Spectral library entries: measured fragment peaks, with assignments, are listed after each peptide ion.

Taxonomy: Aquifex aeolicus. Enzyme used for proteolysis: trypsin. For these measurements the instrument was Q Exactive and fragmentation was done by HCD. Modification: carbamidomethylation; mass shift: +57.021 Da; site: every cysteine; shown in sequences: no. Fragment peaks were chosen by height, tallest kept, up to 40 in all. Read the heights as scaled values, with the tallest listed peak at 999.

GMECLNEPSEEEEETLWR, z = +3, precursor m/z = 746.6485
mz=159.091; y=192; ann=imm(W) / mz=161.074; y=317; ann=a2 / mz=175.119; y=641; ann=y1 / mz=185.092; y=185; ann=internal-PS /
mz=189.069; y=299; ann=b2 / mz=215.139; y=178; ann=internal-TL / mz=228.134; y=227; ann=internal-LN / mz=231.097; y=217; ann=internal-ET /
mz=241.082; y=272; ann=internal-EE-H2O / mz=245.186; y=235 / mz=259.092; y=355; ann=internal-EE / mz=290.081; y=208; ann=internal-EC /
mz=296.124; y=201; ann=internal-EPS-H2O / mz=314.134; y=196; ann=internal-EPS / mz=318.112; y=185; ann=b3 / mz=344.175; y=188; ann=y2-NH3 /
mz=361.198; y=843; ann=y2 / mz=443.177; y=288; ann=internal-EPSE / mz=474.283; y=536; ann=y3 / mz=572.222; y=221; ann=internal-PSEEE /
mz=575.329; y=883; ann=y4 / mz=591.222; y=216; ann=b5 / mz=693.814; y=199; ann=y11-H2O^2 / mz=694.316; y=203; ann=y11-H2O^2+i /
mz=702.818; y=705; ann=y11^2 / mz=704.374; y=861; ann=y5 / mz=817.282; y=241; ann=b7-NH3 / mz=833.415; y=999; ann=y6 /
mz=834.307; y=259; ann=b7 / mz=834.445; y=326 / mz=962.457; y=908; ann=y7 / mz=1017.502; y=179 /
mz=1062.563; y=180 / mz=1073.497; y=188; ann=y8-H2O / mz=1086.567; y=311 / mz=1091.504; y=535; ann=y8 /
mz=1220.547; y=322; ann=y9 / mz=1247.595; y=529 / mz=1307.571; y=310; ann=y10 / mz=1404.624; y=276; ann=y11
Probability: 99%

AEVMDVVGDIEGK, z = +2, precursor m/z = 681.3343
mz=155.081; y=66 / mz=155.118; y=62 / mz=173.092; y=373; ann=a2 / mz=201.087; y=999; ann=b2 /
mz=201.122; y=40; ann=internal-EV-CO / mz=203.121; y=132; ann=internal-VM-CO / mz=204.135; y=161; ann=y2 / mz=229.118; y=31; ann=internal-EV /
mz=231.116; y=61; ann=internal-VM / mz=247.074; y=65; ann=internal-MD / mz=255.133; y=26 / mz=272.124; y=40; ann=internal-VGD /
mz=272.160; y=61; ann=a3 / mz=286.138; y=28; ann=internal-GDI / mz=300.155; y=463; ann=b3 / mz=314.172; y=28; ann=internal-DVV /
mz=315.166; y=90; ann=y3-H2O / mz=333.176; y=155; ann=y3 / mz=346.143; y=272; ann=internal-VMD / mz=415.180; y=78; ann=internal-GDIE /
mz=417.220; y=47 / mz=431.195; y=26; ann=b4 / mz=445.212; y=65; ann=internal-VMDV / mz=446.261; y=154; ann=y4 /
mz=475.185; y=26; ann=internal-EVMD / mz=486.221; y=28 / mz=514.250; y=88 / mz=528.209; y=44; ann=b5-H2O /
mz=546.221; y=106; ann=b5 / mz=561.287; y=64; ann=y5 / mz=600.286; y=37 / mz=617.262; y=44 /
mz=618.309; y=555; ann=y6 / mz=645.291; y=68; ann=b6 / mz=717.377; y=578; ann=y7 / mz=728.352; y=29 /
mz=816.445; y=276; ann=y8 / mz=931.471; y=652; ann=y9 / mz=1062.512; y=570; ann=y10 / mz=1161.581; y=209; ann=y11
Probability: 99%